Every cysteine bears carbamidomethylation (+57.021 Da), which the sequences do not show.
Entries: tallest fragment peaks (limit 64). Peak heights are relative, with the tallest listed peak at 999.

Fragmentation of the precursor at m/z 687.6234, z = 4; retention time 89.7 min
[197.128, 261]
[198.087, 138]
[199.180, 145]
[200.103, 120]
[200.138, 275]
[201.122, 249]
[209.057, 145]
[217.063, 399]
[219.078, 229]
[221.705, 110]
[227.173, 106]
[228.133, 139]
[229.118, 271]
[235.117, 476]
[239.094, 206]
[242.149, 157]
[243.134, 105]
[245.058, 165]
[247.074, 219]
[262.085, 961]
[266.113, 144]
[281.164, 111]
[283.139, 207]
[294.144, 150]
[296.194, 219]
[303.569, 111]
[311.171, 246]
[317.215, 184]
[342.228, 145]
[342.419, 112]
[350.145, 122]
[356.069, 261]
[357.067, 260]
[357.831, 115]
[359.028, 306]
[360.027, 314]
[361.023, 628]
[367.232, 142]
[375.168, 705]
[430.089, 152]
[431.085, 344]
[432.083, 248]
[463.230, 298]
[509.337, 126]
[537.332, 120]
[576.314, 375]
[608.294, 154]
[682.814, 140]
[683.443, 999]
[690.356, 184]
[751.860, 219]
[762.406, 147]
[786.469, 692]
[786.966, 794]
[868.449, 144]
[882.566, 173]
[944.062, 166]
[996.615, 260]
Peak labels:
ion	m/z
y3+ +AVK	317.215
y7+	683.443
y7++	342.228
y9+ +AK	882.566
y10+ +N	996.615
y15++	786.469
b2+ +M[Oxidation]N	262.085
b3+ +L	375.168
b2-CH4SO+	198.087
b2-NH3+	245.058
b3-CH4SO+	311.171
VAA internal	242.149
PVV internal	296.194
PHD internal	350.145
PVVA internal	367.232
LPHD internal	463.230
PHDLI internal	576.314
PHDLIN internal	690.356
y15++ isotope	786.966
Candidates:
1) M[Oxidation]NLLDMETVLPHDLINAKPVVAAVK: 0.90
PTMs: oxidation on M1; Theoretical neutral mass: 2746.4761 Da; Precursor error: -4.2 ppm; Share of listed intensity explained: 46%; Bonds covered: 7 of 24; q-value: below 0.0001; From protein: DNA-directed RNA polymerase subunit beta (rpoB, A0A0K2GAJ6); Species: Nitrospira moscoviensis; Neutral mass: 2746.464 Da; Order not fixed by the main ion series: M1-N2, L4-L10, P11-I15, A17-K18, P19-A22, A23-K25

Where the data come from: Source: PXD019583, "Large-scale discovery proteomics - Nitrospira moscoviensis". The sample material stems from Nitrospira moscoviensis. Sample conditions: run type: fraction series; strain: M-1; genome: NZ_CP011801.1; material: cells; medium: NOB mineral salts medium with nitrite; setting: membrane bioreactor, steady state; extract: soluble protein fraction, high pH reversed-phase fractionated; fraction: high pH fraction 6. The proteins had been digested by trypsin. Acquired on Q Exactive.